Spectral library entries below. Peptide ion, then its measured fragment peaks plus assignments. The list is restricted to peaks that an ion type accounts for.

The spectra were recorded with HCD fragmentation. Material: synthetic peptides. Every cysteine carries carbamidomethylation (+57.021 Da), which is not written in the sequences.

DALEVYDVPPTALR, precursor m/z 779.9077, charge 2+
#1 136.0755 / 5 [imm. Y]
#2 157.1333 / 3 [int(AL-CO)]
#3 159.0761 / 9 [a2]
#4 167.1174 / 1 [int(PP-CO)]
#5 175.1187 / 13 [y1]
#6 185.1279 / 4 [int(AL)]
#7 187.0709 / 27 [b2]
#8 187.1079 / 1 [int(DV-CO)]
#9 195.1117 / 1 [int(PP)]
#10 197.1281 / 1 [int(VP)]
#11 201.1229 / 4 [int(EV-CO)]
#12 211.1071 / 1 [int(EV-H2O)]
#13 215.1023 / 1 [int(DV)]
#14 215.1383 / 3 [int(LE-CO)]
#15 229.1173 / 3 [int(EV)]
#16 235.1435 / 2 [int(VY-CO)]
#17 243.1333 / 26 [int(LE)]
#18 252.1339 / 1 [int(PTA-H2O)]
#19 263.1366 / 2 [int(VY)]
#20 270.1446 / 2 [int(PTA)]
#21 272.1596 / 5 [a3]
#22 279.0965 / 6 [int(YD)]
#23 282.1450 / 3 [b3-H2O]
#24 288.2024 / 2 [y2]
#25 296.1602 / 3 [int(PPT)]
#26 300.1545 / 35 [b3]
#27 314.1706 / 4 [int(ALE)]
#28 342.2036 / 4 [int(LEV)]
#29 359.2389 / 3 [y3]
#30 367.1966 / 6 [int(PPTA)]
#31 378.1651 / 7 [int(VYD)]
#32 383.2270 / 1 [int(PTAL)]
#33 429.1967 / 27 [b4]
#34 460.2865 / 1 [y4]
#35 480.2808 / 6 [int(PPTAL)]
#36 500.2728 / 1 [a5]
#37 507.2057 / 2 [int(EVYD)]
#38 510.2557 / 1 [b5-H2O]
#39 528.2637 / 4 [b5]
#40 540.3107 / 3 [y5-NH3]
#41 557.3392 / 7 [y5]
#42 636.3797 / 3 [y6-H2O]
#43 637.3657 / 22 [y6-NH3]
#44 654.3918 / 100 [y6]
#45 735.4483 / 2 [y7-H2O]
#46 736.4324 / 3 [y7-NH3]
#47 753.4600 / 63 [y7]
#48 851.4585 / 1 [y8-NH3]
#49 868.4869 / 23 [y8]
#50 1013.5335 / 1 [y9-H2O]
#51 1031.5505 / 46 [y9]
#52 1130.6180 / 18 [y10]
#53 1241.6481 / 2 [y11-H2O]
#54 1259.6588 / 7 [y11]
P(correct): 0.99

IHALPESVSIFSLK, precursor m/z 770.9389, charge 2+
#1 110.0711 / 2 [imm. H]
#2 147.1124 / 1 [y1]
#3 209.1028 / 3 [int(HA)]
#4 223.1547 / 5 [a2]
#5 251.1496 / 49 [b2]
#6 260.1968 / 1 [y2]
#7 304.1751 / 3 [b3-H2O]
#8 322.1865 / 67 [b3]
#9 347.2281 / 3 [y3]
#10 407.2758 / 10 [a4]
#11 435.2703 / 43 [b4]
#12 494.2964 / 4 [y4]
#13 515.2910 / 1 [b10-H2O(2+)]
#14 553.8024 / 2 [y10(2+)]
#15 607.3840 / 1 [y5]
#16 632.3402 / 1 [b12-H2O(2+)]
#17 661.3682 / 1 [b6]
#18 694.4109 / 3 [y6]
#19 705.3944 / 2 [y13-H2O(2+)]
#20 714.3962 / 31 [y13(2+)]
#21 761.9329 / 4 [p-H2O(2+)]
#22 793.4818 / 2 [y7]
#23 880.5114 / 2 [y8]
#24 934.4935 / 1 [b9]
#25 1009.5525 / 2 [y9]
#26 1029.5660 / 1 [b10-H2O]
#27 1047.5814 / 1 [b10]
#28 1088.5909 / 2 [y10-H2O]
#29 1106.6067 / 100 [y10]
#30 1194.6434 / 1 [b11]
#31 1219.6892 / 20 [y11]
#32 1290.7273 / 51 [y12]
P(correct): 0.99

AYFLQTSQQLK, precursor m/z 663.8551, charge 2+
#1 120.0807 / 78 [imm. F]
#2 129.1021 / 5 [y1-H2O]
#3 130.0860 / 6 [y1-NH3]
#4 136.0755 / 55 [imm. Y]
#5 147.1126 / 10 [y1]
#6 198.0869 / 2 [int(SQ-H2O)]
#7 207.1124 / 100 [a2]
#8 212.1022 / 2 [int(QT-H2O)]
#9 214.1549 / 1 [int(LQ-CO)]
#10 216.0972 / 7 [int(SQ)]
#11 230.1127 / 4 [int(QT)]
#12 233.1644 / 31 [int(FL-CO)]
#13 235.1072 / 80 [b2]
#14 242.1494 / 10 [int(LQ)]
#15 242.1850 / 1 [y2-H2O]
#16 257.1237 / 7 [int(QQ)]
#17 260.1962 / 9 [y2]
#18 261.1591 / 9 [int(FL)]
#19 283.1433 / 9 [int(YF-CO)]
#20 299.1343 / 4 [int(QTS-H2O)]
#21 311.1384 / 6 [int(YF)]
#22 317.1443 / 5 [int(QTS)]
#23 325.1867 / 3 [int(LQT-H2O)]
#24 343.1962 / 2 [int(LQT)]
#25 344.1553 / 9 [int(SQQ)]
#26 371.2284 / 12 [y3-NH3]
#27 382.1752 / 30 [b3]
#28 388.2544 / 11 [y3]
#29 389.2155 / 5 [int(FLQ)]
#30 407.7232 / 7 [y7-H2O(2+)]
#31 430.2298 / 1 [int(LQTS)]
#32 445.2029 / 14 [int(QTSQ)]
#33 457.2371 / 3 [int(SQQL)]
#34 495.2622 / 2 [b4]
#35 498.3051 / 4 [y4-H2O]
#36 499.2867 / 9 [y4-NH3]
#37 516.3137 / 7 [y4]
#38 586.3187 / 3 [y5-NH3]
#39 603.3454 / 22 [y5]
#40 704.3924 / 41 [y6]
#41 814.4404 / 10 [y7-H2O]
#42 815.4250 / 28 [y7-NH3]
#43 832.4504 / 23 [y7]
#44 927.5258 / 2 [y8-H2O]
#45 928.5111 / 3 [y8-NH3]
#46 945.5338 / 21 [y8]
#47 1075.5808 / 2 [y9-NH3]
#48 1092.6050 / 10 [y9]
P(correct): 0.99

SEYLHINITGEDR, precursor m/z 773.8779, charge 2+
#1 110.0710 / 8 [imm. H]
#2 136.0752 / 12 [imm. Y]
#3 175.1187 / 18 [y1]
#4 217.0814 / 12 [b2]
#5 251.1495 / 7 [int(LH)]
#6 290.1462 / 22 [y2]
#7 380.1448 / 45 [b3]
#8 465.2363 / 5 [a4]
#9 476.2101 / 15 [y4]
#10 493.2303 / 11 [b4]
#11 527.7662 / 75 [y9(2+)]
#12 577.2567 / 28 [y5]
#13 584.3087 / 32 [y10(2+)]
#14 602.2917 / 12 [a5]
#15 630.2872 / 54 [b5]
#16 665.8419 / 53 [y11(2+)]
#17 690.3403 / 14 [y6]
#18 743.3710 / 53 [b6]
#19 764.8730 / 34 [p-H2O(2+)]
#20 765.3668 / 37 [p-NH3(2+)]
#21 804.3839 / 100 [y7]
#22 857.4165 / 14 [b7]
#23 917.4696 / 76 [y8]
#24 970.4921 / 15 [b8]
#25 1054.5240 / 73 [y9]
#26 1167.6058 / 15 [y10]
#27 1257.6086 / 15 [b11]
#28 1372.6348 / 11 [b12]
P(correct): 0.99